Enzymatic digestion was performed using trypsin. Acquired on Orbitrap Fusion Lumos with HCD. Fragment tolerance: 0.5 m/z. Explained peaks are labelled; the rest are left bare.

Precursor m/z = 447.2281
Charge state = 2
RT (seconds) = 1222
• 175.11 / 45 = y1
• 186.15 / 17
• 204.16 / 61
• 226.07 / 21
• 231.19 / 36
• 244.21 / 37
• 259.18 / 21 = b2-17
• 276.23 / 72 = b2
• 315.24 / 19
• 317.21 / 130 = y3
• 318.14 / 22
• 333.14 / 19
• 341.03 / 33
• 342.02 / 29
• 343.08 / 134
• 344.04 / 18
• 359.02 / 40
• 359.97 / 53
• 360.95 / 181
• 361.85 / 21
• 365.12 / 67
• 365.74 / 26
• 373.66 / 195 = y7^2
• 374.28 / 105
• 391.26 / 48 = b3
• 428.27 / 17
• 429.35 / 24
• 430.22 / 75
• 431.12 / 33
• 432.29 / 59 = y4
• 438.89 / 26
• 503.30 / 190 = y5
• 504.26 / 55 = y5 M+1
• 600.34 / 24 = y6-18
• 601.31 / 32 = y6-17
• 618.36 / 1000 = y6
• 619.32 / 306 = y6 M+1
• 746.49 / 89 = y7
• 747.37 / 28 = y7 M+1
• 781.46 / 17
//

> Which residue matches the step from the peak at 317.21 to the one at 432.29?
gap=115.08; residue=aspartate (D); residue mass=115.03

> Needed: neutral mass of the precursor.
The neutral mass is 892.442 Da, from (m/z − 1.00728) × 2.

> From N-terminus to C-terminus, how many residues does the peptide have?
Residues: 8.

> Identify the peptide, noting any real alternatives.
FKDADAAR, 0.99

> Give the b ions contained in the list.
b2 and b3.